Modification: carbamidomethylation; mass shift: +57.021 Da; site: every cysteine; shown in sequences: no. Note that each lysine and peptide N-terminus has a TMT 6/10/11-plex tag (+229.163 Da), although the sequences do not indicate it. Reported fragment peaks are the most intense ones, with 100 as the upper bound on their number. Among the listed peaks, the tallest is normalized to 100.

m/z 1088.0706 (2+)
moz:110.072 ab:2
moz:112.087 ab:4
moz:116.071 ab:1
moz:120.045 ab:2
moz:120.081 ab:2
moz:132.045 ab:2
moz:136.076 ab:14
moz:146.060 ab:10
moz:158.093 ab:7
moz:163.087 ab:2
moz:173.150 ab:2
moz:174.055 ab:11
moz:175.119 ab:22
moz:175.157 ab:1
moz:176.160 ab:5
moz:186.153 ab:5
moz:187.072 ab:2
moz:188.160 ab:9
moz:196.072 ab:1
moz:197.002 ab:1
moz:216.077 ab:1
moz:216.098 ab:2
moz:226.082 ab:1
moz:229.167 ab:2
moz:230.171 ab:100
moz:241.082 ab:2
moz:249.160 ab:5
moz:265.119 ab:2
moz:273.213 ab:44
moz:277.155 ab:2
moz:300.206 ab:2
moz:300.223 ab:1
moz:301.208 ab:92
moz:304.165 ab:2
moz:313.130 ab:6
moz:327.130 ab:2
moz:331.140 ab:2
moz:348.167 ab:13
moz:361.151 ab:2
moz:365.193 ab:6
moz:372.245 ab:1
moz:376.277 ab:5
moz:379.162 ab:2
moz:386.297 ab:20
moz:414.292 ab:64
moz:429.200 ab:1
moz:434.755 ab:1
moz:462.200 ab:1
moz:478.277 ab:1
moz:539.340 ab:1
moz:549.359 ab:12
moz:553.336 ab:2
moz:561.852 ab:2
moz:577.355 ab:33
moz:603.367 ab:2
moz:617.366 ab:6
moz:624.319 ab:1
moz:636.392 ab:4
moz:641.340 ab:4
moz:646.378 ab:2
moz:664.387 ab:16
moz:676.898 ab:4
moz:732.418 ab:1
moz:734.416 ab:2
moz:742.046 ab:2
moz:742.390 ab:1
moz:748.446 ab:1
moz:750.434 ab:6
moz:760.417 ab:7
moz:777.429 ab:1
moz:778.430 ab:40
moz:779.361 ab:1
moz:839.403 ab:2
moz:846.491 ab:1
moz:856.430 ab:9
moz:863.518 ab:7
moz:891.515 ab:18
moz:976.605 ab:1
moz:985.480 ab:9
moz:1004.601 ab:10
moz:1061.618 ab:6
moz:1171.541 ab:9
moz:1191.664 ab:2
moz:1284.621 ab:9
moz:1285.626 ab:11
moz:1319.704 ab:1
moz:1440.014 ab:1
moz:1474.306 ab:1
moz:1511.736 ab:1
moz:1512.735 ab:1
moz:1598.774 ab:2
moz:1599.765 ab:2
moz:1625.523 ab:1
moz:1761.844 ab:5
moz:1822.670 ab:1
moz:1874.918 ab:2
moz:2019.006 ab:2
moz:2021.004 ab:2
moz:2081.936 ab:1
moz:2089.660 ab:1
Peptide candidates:
* ALYSNILGEENTYLW[+3.9949]R (90%)
Modified residues: oxidation to kynurenine on W15 | Molecular formula: C96[13C]4H152N23[15N]O30 | Monoisotopic mass: 2174.1211 Da | Error: +2.6 ppm | Explained intensity: 83% | Backbone bonds with an ion: 15 of 15 | Protein: Solute carrier family 25 member 3 (Slc25a3, Q8VEM8) | Location: 141-156 | Protein's organism: Mus musculus | Order taken from the database: none
Ions assigned:
y1: 175.12
y2: 365.19
y3: 478.28
y4: 641.34
y5: 742.39
y6: 856.43
y7: 985.48
y9: 1171.54
y10: 1284.62
y13: 1598.77
y14: 1761.84
y15: 1874.92
b1: 301.21
b2: 414.29
b3: 577.36
b4: 664.39
b5: 778.43
b6: 891.52
b7: 1004.60
b8: 1061.62
b10: 1319.70
y1-NH3: 158.09
y2-NH3: 348.17
y4-NH3: 624.32
y6-NH3: 839.40
b4-H2O: 646.38
b5-H2O: 760.42
a1: 273.21
a2: 386.30
a3: 549.36
a4: 636.39
a5: 750.43
a6: 863.52
a7: 976.61
internal-GE: 187.07
internal-NT: 216.10
internal-LY-CO: 249.16
internal-TY: 265.12
internal-LY: 277.16
internal-LW[+3.9949]: 304.17
internal-NTY-H2O: 361.15
internal-NTY: 379.16
internal-LGEE: 429.20
R-NH3 immonium: 112.09
Y immonium: 136.08
tag ion: 230.17
y10+i: 1285.63
y13+i: 1599.77

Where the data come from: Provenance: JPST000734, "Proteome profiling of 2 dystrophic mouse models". The biological material was derived from Mus musculus. Sample conditions: strain: C57BL/6 background; material: tibialis anterior muscle; health: mixed: healthy and Duchenne muscular dystrophy models; time: 80 weeks of age; multiplexed genotypes: wild type, mdx, mdx52 (3 mice each); fraction: IEF fraction 54. The peptides result from digestion with trypsin. The fragmentation method was HCD, and the measurements were made on Q Exactive.